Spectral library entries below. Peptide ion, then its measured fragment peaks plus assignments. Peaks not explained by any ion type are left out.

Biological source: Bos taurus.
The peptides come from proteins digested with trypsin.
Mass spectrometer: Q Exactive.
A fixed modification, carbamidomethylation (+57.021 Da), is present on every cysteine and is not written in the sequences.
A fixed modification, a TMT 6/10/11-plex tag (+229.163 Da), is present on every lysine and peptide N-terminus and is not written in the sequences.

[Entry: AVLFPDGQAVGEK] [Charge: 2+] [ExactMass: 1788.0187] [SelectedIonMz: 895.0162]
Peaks
101.071|4 [imm Q]
120.081|7 [imm F]
213.087|4 [int(PD)]
230.170|95 [intact tag]
257.124|2 [int(GQA)]
270.108|4 [int(PDG)]
273.212|27 [a1]
301.207|78 [b1]
372.280|27 [a2]
376.275|37 [y1]
398.166|6 [int(PDGQ)]
400.275|100 [b2]
469.204|7 [int(PDGQA)]
485.365|11 [a3]
505.318|8 [y2]
513.360|94 [b3]
562.340|48 [y3]
565.307|4 [y9^2+]
568.270|4 [int(PDGQAV)]
632.433|14 [a4]
638.843|3 [y10^2+]
660.427|60 [b4]
732.445|15 [y5]
860.504|3 [y6]
872.505|18 [b6]
886.013|3 [p-18^2+]
886.508|4 [p-17^2+]
917.524|37 [y7]
1032.550|5 [y8]
1057.592|5 [b8]
1128.623|9 [b9]
1129.605|58 [y9]
1276.674|18 [y10]
1389.761|11 [y11]
1488.827|4 [y12]
Probability: 99%

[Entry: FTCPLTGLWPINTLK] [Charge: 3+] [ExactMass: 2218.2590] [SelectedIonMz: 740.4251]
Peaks
120.081|22 [imm F]
133.043|4 [imm C(cam)]
159.091|100 [imm W]
183.149|46 [int(PL-28)]
211.143|15 [int(PL)]
216.097|5 [int(NT)]
230.170|28 [intact tag]
325.186|7 [int(PIN)]
376.274|42 [y1]
377.237|6 [b1]
426.233|3 [int(PINT)]
457.796|6 [y6^2+]
478.284|7 [b2]
489.358|19 [y2]
550.839|2 [y7^2+]
590.406|18 [y3]
610.321|6 [a3]
638.315|42 [b3]
686.436|4 [y4-18]
687.425|6 [y4-17]
704.448|30 [y4]
817.533|8 [y5]
820.456|5 [a5]
848.450|10 [b5]
896.571|3 [y6-18]
897.561|5 [y6-17]
914.584|42 [y6]
949.498|8 [b6]
988.505|4 [b7-18]
1006.519|33 [b7]
1091.610|8 [a8]
1100.660|3 [y7]
1119.603|24 [b8]
1305.682|4 [b9]
Probability: 99%

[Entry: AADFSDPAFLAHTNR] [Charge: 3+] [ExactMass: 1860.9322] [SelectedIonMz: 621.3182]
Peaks
110.072|32 [imm H]
120.081|100 [imm F]
141.102|15 [int(PA-28)]
158.092|3 [y1-17]
169.097|20 [int(PA)]
175.119|12 [y1]
209.104|10 [int(AH)]
230.170|25 [intact tag]
239.114|5 [int(HT)]
255.133|3 [y4-18^2+]
264.137|8 [y4^2+]
272.134|3 [y2-17]
273.212|4 [a1]
289.161|5 [y2]
299.656|4 [y5^2+]
301.207|11 [b1]
316.165|8 [int(PAF)]
322.187|3 [int(LAH)]
372.244|8 [b2]
390.209|13 [y3]
487.271|57 [b3]
510.238|4 [y4-17]
513.776|3 [y9^2+]
527.268|19 [y4]
581.280|3 [y5-17]
598.305|32 [y5]
634.339|14 [b4]
694.367|3 [y6-17]
703.360|6 [b5-18]
711.389|23 [y6]
721.371|9 [b5]
818.388|4 [b6-18]
836.398|71 [b6]
858.456|20 [y7]
929.495|9 [y8]
976.487|3 [a8]
1004.488|12 [b8]
1026.546|8 [y9]
1151.558|3 [b9]
Probability: 99%